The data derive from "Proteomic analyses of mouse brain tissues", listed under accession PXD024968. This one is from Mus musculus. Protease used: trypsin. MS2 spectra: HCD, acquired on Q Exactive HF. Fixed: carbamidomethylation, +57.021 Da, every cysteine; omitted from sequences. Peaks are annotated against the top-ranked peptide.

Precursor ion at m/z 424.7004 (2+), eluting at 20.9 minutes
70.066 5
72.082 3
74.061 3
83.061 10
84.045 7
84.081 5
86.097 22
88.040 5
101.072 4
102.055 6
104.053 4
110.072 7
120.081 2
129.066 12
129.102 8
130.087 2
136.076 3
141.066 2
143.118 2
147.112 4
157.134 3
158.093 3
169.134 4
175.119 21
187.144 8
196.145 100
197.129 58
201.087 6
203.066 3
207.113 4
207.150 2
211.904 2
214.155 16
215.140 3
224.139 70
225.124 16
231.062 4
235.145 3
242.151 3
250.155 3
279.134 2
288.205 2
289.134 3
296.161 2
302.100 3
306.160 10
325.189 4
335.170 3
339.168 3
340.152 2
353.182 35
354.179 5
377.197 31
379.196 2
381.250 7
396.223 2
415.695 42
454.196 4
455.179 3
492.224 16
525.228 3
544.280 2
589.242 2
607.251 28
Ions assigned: y1 175.12, y2 306.16, y3 377.20, y4 492.22, y5 607.25, b2 242.15, y1-NH3 158.09, y2-NH3 289.13, y5-H2O 589.24, b2-H2O 224.14, b2-NH3 225.12, b3-H2O 339.17, b3-NH3 340.15, b4-H2O 454.20, b4-NH3 455.18, b5-H2O 525.23, a1 101.07, a2 214.16, parent-H2O++ 415.70, internal DD-CO 203.07, internal DD 231.06, internal DDA 302.10, immonium Q-NH3 84.05, immonium L/I 86.10, immonium D 88.04, immonium M 104.05
Call: QIDDAMR, probability 99%
PTMs: none | Theoretical neutral mass: 847.3858 Da | Bond coverage: 5 of 6 | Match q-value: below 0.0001 | Protein's organism: Mus musculus | Precursor neutral mass: 847.386 Da | Stretches of unproven order: Q1-I2